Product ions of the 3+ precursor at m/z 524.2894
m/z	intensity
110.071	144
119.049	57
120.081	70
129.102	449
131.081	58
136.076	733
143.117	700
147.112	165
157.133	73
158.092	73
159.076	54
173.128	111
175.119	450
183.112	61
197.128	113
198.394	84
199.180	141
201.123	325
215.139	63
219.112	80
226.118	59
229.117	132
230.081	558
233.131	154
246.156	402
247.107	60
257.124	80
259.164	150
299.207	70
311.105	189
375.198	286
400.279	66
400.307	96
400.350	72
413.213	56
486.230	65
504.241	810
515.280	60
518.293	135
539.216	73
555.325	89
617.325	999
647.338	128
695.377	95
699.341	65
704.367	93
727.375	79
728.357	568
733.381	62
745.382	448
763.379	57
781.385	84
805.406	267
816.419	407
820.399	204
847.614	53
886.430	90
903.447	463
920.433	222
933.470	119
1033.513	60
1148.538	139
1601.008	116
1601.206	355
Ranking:
  (cam)-IKQQLSAQLEEAR - favoured
Observed mass: 1569.846 Da
Ion assignments: 131.08 is int SA-CO, 143.12 is a1, 158.09 is y1-NH3, 159.08 is int SA, 173.13 is int LS-CO, 175.12 is y1, 183.11 is int LS-H2O, 201.12 is int LS, 246.16 is y2, 257.12 is int QQ, 299.21 is b2, 375.20 is y3, 486.23 is y4-H2O, 504.24 is y4, 555.33 is b4, 617.33 is y5, 727.38 is y6-H2O, 728.36 is y6-NH3, 745.38 is y6, 816.42 is y7, 886.43 is y8-NH3, 903.45 is y8

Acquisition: Species: Schistosoma mansoni. Experimental condition: material: esophageal fragment of adult worm; time: adult, 45 days after mouse infection. Cleavage enzyme: trypsin. Mass spectrometer used: Q Exactive HF.